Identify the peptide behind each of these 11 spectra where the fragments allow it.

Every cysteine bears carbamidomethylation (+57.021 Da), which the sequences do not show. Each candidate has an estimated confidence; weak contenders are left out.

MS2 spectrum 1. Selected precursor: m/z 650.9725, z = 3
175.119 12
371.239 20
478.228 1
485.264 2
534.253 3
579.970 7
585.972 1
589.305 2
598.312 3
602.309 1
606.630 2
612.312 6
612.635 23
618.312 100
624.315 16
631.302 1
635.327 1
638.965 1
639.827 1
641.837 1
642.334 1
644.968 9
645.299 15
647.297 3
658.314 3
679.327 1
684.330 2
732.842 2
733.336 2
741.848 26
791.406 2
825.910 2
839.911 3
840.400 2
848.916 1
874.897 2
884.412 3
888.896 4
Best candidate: unassigned

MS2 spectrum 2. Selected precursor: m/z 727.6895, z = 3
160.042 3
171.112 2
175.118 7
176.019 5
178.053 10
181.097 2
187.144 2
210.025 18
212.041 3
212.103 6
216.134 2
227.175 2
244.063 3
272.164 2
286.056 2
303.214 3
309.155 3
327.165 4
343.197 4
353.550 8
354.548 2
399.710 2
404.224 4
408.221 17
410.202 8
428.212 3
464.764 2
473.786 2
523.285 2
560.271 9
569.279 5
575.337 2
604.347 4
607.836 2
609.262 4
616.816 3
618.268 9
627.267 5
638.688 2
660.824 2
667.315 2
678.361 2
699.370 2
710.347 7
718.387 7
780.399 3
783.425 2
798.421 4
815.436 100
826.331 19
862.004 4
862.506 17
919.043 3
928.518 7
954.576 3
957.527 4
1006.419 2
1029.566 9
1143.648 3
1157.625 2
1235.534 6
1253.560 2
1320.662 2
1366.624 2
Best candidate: KSTSSS[Phospho]PAPTQTLPNSITQR [65%] / KSTSS[Phospho]SPAPTQTLPNSITQR [15%] / KSTS[Phospho]SSPAPTQTLPNSITQR [10%]
Protein: Treacle protein (Tcof1, O08784)
Position in protein: 1123-1142
Protein's organism: Mus musculus
Labelled peaks for the first candidate:
175.118: y1
718.387: y6
815.436: y7
408.221: y7++
928.518: y8
464.764: y8++
1029.566: y9
1157.625: y10
678.361: y12++
216.134: b2
826.331: b8
627.267: b12++
1366.624: b13
399.710: y7-NH3++
560.271: b6-H3PO4
1006.419: b10-H2O
1235.534: b12-H2O
618.268: b12-H2O++
212.103: internal-PN
309.155: internal-PTQ-H2O
327.165: internal-PTQ
343.197: internal-QTL
428.212: internal-PTQT

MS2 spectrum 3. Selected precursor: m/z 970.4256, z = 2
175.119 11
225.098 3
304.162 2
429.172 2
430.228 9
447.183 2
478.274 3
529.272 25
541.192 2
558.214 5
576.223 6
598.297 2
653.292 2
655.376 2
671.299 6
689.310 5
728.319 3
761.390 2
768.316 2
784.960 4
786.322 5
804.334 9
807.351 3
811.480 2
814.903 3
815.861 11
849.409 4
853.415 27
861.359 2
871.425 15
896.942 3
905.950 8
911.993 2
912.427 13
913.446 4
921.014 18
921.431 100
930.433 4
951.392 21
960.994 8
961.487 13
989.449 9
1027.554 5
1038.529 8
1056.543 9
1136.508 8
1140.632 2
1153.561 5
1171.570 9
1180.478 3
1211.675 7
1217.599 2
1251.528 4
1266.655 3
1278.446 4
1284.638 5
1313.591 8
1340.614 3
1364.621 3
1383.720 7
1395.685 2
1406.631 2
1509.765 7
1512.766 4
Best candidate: SGSSQELDGKPSAS[Phospho]PQER [95%]
PTMs: phosphorylation on S14
Theoretical neutral mass: 1938.8320 Da
Bond coverage: 9 of 17
Protein: Serine/arginine repetitive matrix protein 2 (Srrm2, Q8BTI8)
Position in protein: 1495-1512
Protein's organism: Mus musculus
Labelled peaks:
175.119: y1
304.162: y2
529.272: y4
951.392: y8
1136.508: y10
1251.528: y11
1364.621: y12
447.183: b5
576.223: b6
689.310: b7
804.334: b8
861.359: b9
989.449: b10
598.297: y5-H3PO4
853.415: y8-H3PO4
1038.529: y10-H3PO4
1153.561: y11-H3PO4
1266.655: y12-H3PO4
1395.685: y13-H3PO4
849.409: y16-H3PO4++
429.172: b5-H2O
558.214: b6-H2O
671.299: b7-H2O
786.322: b8-H2O
1313.591: b14-H3PO4
921.431: prec-H3PO4++

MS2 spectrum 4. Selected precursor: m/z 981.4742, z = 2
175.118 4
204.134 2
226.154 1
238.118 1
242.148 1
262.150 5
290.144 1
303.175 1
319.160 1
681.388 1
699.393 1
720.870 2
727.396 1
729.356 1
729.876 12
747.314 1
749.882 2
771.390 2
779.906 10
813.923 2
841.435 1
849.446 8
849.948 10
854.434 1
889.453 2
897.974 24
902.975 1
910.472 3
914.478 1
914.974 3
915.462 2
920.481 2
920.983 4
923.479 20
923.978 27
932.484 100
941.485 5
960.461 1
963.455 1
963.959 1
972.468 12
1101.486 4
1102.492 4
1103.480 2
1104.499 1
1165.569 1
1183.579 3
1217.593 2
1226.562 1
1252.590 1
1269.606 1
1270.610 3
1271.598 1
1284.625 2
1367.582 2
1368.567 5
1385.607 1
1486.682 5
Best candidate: S[Phospho]PAKTITPQNAPREESR [99%]
PTMs: phosphorylation on S1
Theoretical neutral mass: 1960.9368 Da
Bond coverage: 8 of 16
Protein: Bcl-2-associated transcription factor 1 (Bclaf1, Q8K019)
Position in protein: 299-315
Protein's organism: Mus musculus
Labelled peaks:
175.118: y1
262.150: y2
1183.579: y10
1284.625: y11
749.882: y13++
813.923: y14++
849.446: y15++
897.974: y16++
1165.569: y10-H2O
889.453: y16-NH3++
238.118: b3-H3PO4
681.388: b7-H3PO4
1101.486: b10-NH3
932.484: prec-H3PO4++
972.468: prec-H2O++
849.948: y15++ 13C
1102.492: b10-NH3 13C
1103.480: b10-NH3 13C2
1104.499: b10-NH3 13C3

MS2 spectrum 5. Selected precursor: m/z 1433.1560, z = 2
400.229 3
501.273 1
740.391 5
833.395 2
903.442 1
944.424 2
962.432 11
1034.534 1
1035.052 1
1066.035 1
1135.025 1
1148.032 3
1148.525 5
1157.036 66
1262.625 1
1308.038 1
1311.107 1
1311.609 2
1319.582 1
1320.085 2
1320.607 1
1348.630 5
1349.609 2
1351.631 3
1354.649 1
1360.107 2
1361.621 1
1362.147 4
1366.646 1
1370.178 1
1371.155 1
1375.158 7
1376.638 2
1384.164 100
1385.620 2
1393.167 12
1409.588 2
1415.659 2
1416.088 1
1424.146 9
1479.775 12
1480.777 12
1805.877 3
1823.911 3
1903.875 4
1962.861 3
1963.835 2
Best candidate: unassigned

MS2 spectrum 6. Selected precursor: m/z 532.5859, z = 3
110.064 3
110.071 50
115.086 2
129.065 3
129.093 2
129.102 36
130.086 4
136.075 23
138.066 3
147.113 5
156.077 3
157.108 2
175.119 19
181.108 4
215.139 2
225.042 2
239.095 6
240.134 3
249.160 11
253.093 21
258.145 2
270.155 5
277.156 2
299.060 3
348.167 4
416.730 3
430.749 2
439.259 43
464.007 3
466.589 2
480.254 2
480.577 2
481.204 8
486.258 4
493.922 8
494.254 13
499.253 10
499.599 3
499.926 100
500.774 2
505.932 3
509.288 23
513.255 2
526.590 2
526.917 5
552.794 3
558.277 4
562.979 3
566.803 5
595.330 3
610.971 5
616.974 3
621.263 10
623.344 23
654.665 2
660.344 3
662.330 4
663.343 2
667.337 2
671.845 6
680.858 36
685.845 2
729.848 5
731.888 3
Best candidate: HDLDAS[Phospho]PPRKSHR [99%]
PTMs: phosphorylation on S6
Theoretical neutral mass: 1594.7366 Da
Bond coverage: 5 of 12
Protein: BUD13 homolog (Bud13, Q8R149)
Position in protein: 233-245
Protein's organism: Mus musculus
Labelled peaks:
175.119: y1
439.259: y7++
558.277: y9++
729.848: y12++
253.093: b2
481.204: b4
157.108: y1-H2O
509.288: y4-H2O
430.749: y7-NH3++
566.803: y10-H3PO4++
623.344: y11-H3PO4++
680.858: y12-H3PO4++
348.167: b3-H2O
621.263: b6-H3PO4
662.330: b12-H3PO4++
499.926: prec-H3PO4+++
110.071: imm(H)

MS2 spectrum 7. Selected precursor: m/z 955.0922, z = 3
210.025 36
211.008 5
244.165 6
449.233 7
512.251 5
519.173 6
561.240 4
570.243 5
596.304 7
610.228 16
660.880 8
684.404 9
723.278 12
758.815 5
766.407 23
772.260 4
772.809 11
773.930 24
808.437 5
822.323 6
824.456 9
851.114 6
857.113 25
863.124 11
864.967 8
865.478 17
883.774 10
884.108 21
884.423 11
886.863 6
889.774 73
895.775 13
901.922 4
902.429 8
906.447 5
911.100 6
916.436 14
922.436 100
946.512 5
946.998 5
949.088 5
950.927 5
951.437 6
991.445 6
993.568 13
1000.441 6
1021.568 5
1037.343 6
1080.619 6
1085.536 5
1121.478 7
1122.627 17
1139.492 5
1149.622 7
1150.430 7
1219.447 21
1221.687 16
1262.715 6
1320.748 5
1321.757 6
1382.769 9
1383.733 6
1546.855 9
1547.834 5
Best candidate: S[Phospho]SRRSSS[Phospho]ELS[Phospho]PEVVEKVGLFSSQK [20%] / SS[Phospho]RRSSS[Phospho]ELS[Phospho]PEVVEKVGLFSSQK [15%] / SSRRS[Phospho]SS[Phospho]ELS[Phospho]PEVVEKVGLFSSQK [15%] / SSRRSS[Phospho]S[Phospho]ELS[Phospho]PEVVEKVGLFSSQK [15%] / anything else [35%]
Labelled peaks for the first candidate:
449.233: y4
596.304: y5
766.407: y7
865.478: y8
993.568: y9
1122.627: y10
1221.687: y11
1320.748: y12
660.880: y12++
1546.855: y14
773.930: y14++
1037.343: b8
519.173: b8++
1150.430: b9
772.260: b12++
808.437: y15-H3PO4++
864.967: y16-H3PO4++
723.278: b6-H2O
1219.447: b10-H3PO4
610.228: b10-H3PO4++
772.809: b13-H3PO4++
886.863: b15-H3PO4++
950.927: b16-H3PO4++
1000.441: b17-H3PO4++
922.436: prec-H3PO4+++
949.088: prec-H2O+++
951.437: b16-H3PO4++ 13C
1321.757: y12 13C
1547.834: y14 13C

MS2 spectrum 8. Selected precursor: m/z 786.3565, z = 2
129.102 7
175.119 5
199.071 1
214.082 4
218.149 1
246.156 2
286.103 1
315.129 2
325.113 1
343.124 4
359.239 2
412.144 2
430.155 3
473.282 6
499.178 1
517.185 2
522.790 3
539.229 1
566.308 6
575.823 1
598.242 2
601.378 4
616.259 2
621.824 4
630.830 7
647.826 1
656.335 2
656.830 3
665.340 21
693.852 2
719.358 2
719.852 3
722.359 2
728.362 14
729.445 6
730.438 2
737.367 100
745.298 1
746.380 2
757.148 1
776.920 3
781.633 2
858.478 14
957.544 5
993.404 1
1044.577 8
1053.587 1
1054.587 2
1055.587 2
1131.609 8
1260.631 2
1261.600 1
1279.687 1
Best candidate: SGS[Phospho]ESSVEQKNLAR [98%]
PTMs: phosphorylation on S3
Theoretical neutral mass: 1570.6988 Da
Bond coverage: 10 of 13
Protein: Serine/arginine repetitive matrix protein 2 (Srrm2, Q8BTI8)
Position in protein: 1473-1486
Protein's organism: Mus musculus
Labelled peaks:
175.119: y1
246.156: y2
359.239: y3
473.282: y4
601.378: y5
858.478: y7
957.544: y8
1044.577: y9
522.790: y9++
1131.609: y10
566.308: y10++
630.830: y11++
621.824: y11-H2O++
665.340: y12-H3PO4++
693.852: y13-H3PO4++
214.082: b3-H3PO4
343.124: b4-H3PO4
430.155: b5-H3PO4
517.185: b6-H3PO4
616.259: b7-H3PO4
745.298: b8-H3PO4
737.367: prec-H3PO4++

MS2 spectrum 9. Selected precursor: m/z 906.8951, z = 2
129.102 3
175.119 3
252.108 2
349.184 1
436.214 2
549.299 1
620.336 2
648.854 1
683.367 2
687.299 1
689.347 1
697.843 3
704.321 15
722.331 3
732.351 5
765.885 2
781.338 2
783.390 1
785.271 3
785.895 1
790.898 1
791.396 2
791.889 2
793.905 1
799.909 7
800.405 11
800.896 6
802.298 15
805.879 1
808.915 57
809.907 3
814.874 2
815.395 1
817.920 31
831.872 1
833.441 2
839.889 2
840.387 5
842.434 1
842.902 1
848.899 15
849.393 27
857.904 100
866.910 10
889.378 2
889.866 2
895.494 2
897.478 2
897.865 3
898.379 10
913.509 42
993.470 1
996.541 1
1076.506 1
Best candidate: NHS[Phospho]GSRT[Phospho]PPVALSSSR [95%]
PTMs: phosphorylation on S3 and phosphorylation on T7
Theoretical neutral mass: 1811.7717 Da
Bond coverage: 8 of 15
Protein: Serine/arginine repetitive matrix protein 2 (Srrm2, Q8BTI8)
Position in protein: 2050-2065
Protein's organism: Mus musculus
Labelled peaks:
175.119: y1
349.184: y3
436.214: y4
549.299: y5
620.336: y6
913.509: y9
697.843: y13++
781.338: y14++
252.108: b2
895.494: y9-H2O
996.541: y10-H3PO4
1076.506: y10-H2O
648.854: y13-H3PO4++
732.351: y14-H3PO4++
802.298: b7-H3PO4
857.904: prec-H3PO4++
898.379: prec-NH3++

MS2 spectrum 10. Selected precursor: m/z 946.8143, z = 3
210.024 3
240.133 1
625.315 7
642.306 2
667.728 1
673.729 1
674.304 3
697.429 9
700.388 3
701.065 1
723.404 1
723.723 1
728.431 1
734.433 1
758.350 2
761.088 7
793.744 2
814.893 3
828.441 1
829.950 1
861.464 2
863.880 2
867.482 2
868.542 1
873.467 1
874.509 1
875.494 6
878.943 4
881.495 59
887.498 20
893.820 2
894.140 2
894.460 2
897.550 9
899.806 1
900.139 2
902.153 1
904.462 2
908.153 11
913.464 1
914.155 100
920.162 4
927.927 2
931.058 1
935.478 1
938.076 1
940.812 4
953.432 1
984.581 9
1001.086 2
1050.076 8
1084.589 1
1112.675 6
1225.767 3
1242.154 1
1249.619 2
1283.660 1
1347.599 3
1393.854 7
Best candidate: no confident match

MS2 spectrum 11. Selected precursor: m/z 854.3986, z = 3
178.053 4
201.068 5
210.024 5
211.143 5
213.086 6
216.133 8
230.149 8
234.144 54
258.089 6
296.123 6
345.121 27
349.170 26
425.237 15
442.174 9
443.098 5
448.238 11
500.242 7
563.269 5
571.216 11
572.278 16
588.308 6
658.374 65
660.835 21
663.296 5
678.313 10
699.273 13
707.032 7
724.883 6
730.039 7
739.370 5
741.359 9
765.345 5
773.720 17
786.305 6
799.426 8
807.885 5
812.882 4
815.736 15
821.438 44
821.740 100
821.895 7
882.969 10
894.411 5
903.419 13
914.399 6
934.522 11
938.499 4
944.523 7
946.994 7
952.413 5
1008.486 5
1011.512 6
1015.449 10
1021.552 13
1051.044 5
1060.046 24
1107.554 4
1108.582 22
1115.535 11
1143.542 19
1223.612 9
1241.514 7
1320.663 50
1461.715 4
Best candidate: S[Phospho]GMSPEQSKTKPDSSIYPLVDSK [50%] / SGMS[Phospho]PEQSKTKPDSSIYPLVDSK [45%]
Protein: Serine/arginine repetitive matrix protein 2 (Srrm2, Q8BTI8)
Position in protein: 1094-1116
Protein's organism: Mus musculus
Labelled peaks for the first candidate:
234.144: y2
349.170: y3
448.238: y4
658.374: y6
821.438: y7
934.522: y8
1021.552: y9
1108.582: y10
1223.612: y11
1320.663: y12
660.835: y12++
724.883: y13++
882.969: y16++
946.994: y17++
1011.512: y18++
1060.046: y19++
443.098: b4
1241.514: b11
952.413: b17++
216.133: y2-H2O
1051.044: y19-H2O++
258.089: b3-H3PO4
345.121: b4-H3PO4
442.174: b5-H3PO4
571.216: b6-H3PO4
699.273: b7-H3PO4
786.305: b8-H3PO4
914.399: b9-H3PO4
1015.449: b10-H3PO4
1143.542: b11-H3PO4
572.278: b11-H3PO4++
678.313: b13-H3PO4++
765.345: b15-H3PO4++
903.419: b17-H3PO4++
1008.486: b19-H3PO4++
1115.535: b21-H3PO4++
821.740: prec-H3PO4+++
211.143: internal-PL
213.086: internal-PD
230.149: internal-KT
425.237: internal-PLVD
663.296: internal-PDSSIY

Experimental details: The sample is from Mus musculus. These spectra were measured on Q Exactive Plus.